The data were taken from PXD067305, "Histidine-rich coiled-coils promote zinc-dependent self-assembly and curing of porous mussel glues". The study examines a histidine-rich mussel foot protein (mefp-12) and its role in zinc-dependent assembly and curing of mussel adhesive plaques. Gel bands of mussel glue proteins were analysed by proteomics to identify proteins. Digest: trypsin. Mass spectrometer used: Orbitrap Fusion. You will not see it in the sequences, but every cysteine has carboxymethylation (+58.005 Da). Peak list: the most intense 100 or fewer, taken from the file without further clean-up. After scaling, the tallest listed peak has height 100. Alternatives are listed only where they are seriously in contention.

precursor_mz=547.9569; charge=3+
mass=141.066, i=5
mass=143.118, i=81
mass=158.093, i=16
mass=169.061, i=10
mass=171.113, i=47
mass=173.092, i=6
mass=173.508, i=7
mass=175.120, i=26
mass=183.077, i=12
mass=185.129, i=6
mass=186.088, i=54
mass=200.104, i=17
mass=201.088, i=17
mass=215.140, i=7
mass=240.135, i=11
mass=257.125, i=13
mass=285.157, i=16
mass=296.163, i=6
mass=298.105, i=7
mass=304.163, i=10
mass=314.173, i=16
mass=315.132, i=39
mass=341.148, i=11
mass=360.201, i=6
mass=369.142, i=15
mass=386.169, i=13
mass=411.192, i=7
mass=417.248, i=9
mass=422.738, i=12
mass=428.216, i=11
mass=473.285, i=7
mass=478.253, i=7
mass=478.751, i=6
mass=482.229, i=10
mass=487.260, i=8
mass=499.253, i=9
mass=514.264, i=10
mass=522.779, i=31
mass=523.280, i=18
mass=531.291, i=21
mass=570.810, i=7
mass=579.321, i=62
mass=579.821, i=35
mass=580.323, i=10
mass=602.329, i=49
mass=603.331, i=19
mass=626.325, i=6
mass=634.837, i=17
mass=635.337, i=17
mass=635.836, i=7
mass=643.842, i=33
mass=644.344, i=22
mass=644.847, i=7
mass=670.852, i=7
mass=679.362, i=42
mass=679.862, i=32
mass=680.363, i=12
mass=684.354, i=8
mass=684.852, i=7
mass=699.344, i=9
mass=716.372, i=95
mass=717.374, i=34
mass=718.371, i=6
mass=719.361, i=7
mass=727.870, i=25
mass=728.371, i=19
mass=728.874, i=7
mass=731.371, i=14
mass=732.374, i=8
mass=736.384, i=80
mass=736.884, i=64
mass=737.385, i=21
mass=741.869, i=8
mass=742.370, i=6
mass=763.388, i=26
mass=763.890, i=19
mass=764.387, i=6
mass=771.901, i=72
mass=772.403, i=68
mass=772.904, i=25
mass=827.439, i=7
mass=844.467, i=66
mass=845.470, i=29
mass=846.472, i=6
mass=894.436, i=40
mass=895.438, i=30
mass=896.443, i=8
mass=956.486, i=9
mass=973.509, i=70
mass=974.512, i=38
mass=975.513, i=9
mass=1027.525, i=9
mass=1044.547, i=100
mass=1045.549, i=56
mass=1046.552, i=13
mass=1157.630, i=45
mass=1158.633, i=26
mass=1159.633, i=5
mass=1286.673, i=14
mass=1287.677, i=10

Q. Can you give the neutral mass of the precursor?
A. With 1.00728 as the proton mass, (m/z − 1.00728) × 3 = 1640.849 Da.

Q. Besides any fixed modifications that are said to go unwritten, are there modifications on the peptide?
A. Nope.

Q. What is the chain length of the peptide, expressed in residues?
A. It has 15 residues.

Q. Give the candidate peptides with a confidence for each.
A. VANAELAEKNANLER (99%)

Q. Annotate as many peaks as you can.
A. a2 (143.118), y1-17 (158.093), b2 (171.113), internal AE-28 (173.092), y1 (175.120), internal AE-18 (183.077), internal LA (185.129), internal AN (186.088), internal AE (201.088), internal ANA (257.125), b3 (285.157), internal AEL-18 (296.163), y2 (304.163), internal AEL (314.173), internal NAE (315.132), internal ANAE (386.169), y3 (417.248), y7^2 (422.738), internal NAEL (428.216), y8-18^2 (478.253), y8-18^2 iso1 (478.751), y8^2 (487.260), y4-17 (514.264), y9^2 (522.779), y9^2 iso1 (523.280), y4 (531.291), y10-17^2 (570.810), y10^2 (579.321), y10^2 iso1 (579.821), y10^2 iso2 (580.323), y5 (602.329), y5 iso1 (603.331), y11-18^2 (634.837), y11-18^2 iso1 (635.337), y11-18^2 iso2 (635.836), y11^2 (643.842), y11^2 iso1 (644.344), y11^2 iso2 (644.847), y12-17^2 (670.852), y12^2 (679.362), y12^2 iso1 (679.862), y12^2 iso2 (680.363), y6-17 (699.344), y6 (716.372), y6 iso1 (717.374), y6 iso2 (718.371), y13-17^2 (727.870), y13-17^2 iso1 (728.371), y13-17^2 iso2 (728.874), y13^2 (736.384), y13^2 iso1 (736.884), y13^2 iso2 (737.385), y14-17^2 (763.388), y14-17^2 iso1 (763.890), y14-17^2 iso2 (764.387), y14^2 (771.901), y14^2 iso1 (772.403), y14^2 iso2 (772.904), y7-17 (827.439), y7 (844.467), y7 iso1 (845.470), y7 iso2 (846.472), y8-17 (956.486), y8 (973.509), y8 iso1 (974.512), y8 iso2 (975.513), y9-17 (1027.525), y9 (1044.547), y9 iso1 (1045.549), y9 iso2 (1046.552), y10 (1157.630), y10 iso1 (1158.633), y10 iso2 (1159.633), y11 (1286.673), y11 iso1 (1287.677)
Likely co-fragmented peptide: AQYEEIANR (2+), giving b2 (200.104), y3 (360.201), y4 (473.285), y6 (731.371), y7 (894.436)